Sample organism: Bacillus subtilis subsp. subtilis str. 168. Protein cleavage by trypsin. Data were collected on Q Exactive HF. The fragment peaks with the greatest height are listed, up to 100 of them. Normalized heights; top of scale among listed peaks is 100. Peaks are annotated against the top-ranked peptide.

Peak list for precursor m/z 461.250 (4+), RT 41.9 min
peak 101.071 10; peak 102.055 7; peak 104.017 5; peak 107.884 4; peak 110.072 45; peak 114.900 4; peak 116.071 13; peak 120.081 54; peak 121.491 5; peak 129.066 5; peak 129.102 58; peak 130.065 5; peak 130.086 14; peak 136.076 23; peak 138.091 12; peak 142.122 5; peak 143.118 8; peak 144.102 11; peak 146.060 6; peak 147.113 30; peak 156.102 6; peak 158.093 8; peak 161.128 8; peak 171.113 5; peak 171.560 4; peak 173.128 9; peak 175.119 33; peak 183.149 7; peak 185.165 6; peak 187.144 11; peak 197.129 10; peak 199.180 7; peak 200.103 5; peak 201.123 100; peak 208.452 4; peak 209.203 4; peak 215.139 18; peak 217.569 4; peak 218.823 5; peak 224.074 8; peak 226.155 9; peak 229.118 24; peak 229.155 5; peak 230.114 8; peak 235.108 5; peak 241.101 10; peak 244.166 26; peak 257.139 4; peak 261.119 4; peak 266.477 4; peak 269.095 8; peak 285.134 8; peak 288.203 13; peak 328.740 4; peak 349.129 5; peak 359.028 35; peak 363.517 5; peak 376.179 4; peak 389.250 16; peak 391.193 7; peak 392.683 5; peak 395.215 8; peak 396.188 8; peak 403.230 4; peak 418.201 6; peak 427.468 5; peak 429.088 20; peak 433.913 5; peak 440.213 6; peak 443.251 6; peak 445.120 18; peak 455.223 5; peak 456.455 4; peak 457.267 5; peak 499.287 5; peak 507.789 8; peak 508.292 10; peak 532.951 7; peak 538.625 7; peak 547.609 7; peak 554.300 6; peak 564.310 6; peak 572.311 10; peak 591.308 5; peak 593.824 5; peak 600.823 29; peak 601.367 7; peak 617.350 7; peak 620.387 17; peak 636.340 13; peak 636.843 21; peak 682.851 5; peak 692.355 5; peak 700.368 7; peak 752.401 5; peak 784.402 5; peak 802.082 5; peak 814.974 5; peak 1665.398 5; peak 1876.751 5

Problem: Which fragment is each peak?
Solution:
a2: 201.123
y1-H2O: 129.102
immonium F: 120.081
immonium H: 110.072
y1: 147.113
y11++: 600.823
y2: 244.166
b2: 229.118
y12++ M+1: 636.843
y1-NH3: 130.086
y12++: 636.340
y10++: 572.311
immonium Q: 101.071
y2-H2O: 226.155
y9++: 507.789
immonium E: 102.055
y15+++: 538.625
y13++: 700.368
b4: 443.251
y8++: 457.267

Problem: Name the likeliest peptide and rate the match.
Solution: DILTQAGETGHVFTKPK
Estimated confidence: 99%

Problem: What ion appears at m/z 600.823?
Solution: Peak at m/z 600.823, assigned y11++: the last 11 residues (GETGHVFTKPK), charge 2+.

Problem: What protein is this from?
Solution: Penicillin-binding protein 1F (pbpF, P38050), residues 592 to 608.

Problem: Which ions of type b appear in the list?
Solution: b2 and b4.

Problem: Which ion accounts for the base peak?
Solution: Peak m/z 201.123 -> a2: the first 2 residues (DI), charge 1+, minus CO.